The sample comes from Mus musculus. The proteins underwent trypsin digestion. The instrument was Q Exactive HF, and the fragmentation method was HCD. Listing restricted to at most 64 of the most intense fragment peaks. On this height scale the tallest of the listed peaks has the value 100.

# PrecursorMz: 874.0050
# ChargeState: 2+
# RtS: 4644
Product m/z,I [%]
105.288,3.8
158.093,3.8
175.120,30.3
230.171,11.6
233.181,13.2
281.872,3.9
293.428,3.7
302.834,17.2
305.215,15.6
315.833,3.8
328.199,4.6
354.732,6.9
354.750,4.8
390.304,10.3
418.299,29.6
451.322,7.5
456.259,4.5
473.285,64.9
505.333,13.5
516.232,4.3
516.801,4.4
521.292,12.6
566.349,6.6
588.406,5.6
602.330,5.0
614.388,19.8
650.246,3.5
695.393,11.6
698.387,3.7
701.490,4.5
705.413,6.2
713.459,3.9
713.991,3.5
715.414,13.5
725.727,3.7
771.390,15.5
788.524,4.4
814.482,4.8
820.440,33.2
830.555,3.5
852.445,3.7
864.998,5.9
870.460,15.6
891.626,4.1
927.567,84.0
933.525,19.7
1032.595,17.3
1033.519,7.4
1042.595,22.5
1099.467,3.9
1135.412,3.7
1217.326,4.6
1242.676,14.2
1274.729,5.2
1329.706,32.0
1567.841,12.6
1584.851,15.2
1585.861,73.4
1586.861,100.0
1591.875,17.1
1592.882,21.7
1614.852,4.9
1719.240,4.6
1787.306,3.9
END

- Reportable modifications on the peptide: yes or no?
  Yes, modified as follows: a TMTpro tag on the N-terminus.

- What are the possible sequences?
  {"[TMTpro]-LSAEDLVLEGAGLR": 0.99}

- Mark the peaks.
  y1-NH3 = 158.093, y1 = 175.120, cleaved tag = 305.215, y3-NH3 = 328.199, a1 = 390.304, b1 = 418.299, y5-NH3 = 456.259, y5 = 473.285, b2 = 505.333, y6 = 602.330, y7-NH3 = 698.387, b4 = 705.413, y7 = 715.414, y8 = 814.482, b5 = 820.440, prec-H2O^2 = 864.998, y9 = 927.567, b6 = 933.525, b7 = 1032.595, y10 = 1042.595, y12 = 1242.676, b9 = 1274.729, y13 = 1329.706
Likely co-fragmented peptide: [TMTpro]-ESYSVYVYK[TMTpro], charge 2, m/z 873.49; its peaks: y1 = 451.322, b2 = 521.292, y2 = 614.388, y3 = 713.459, b4 = 771.390, b5 = 870.460, b6 = 1033.519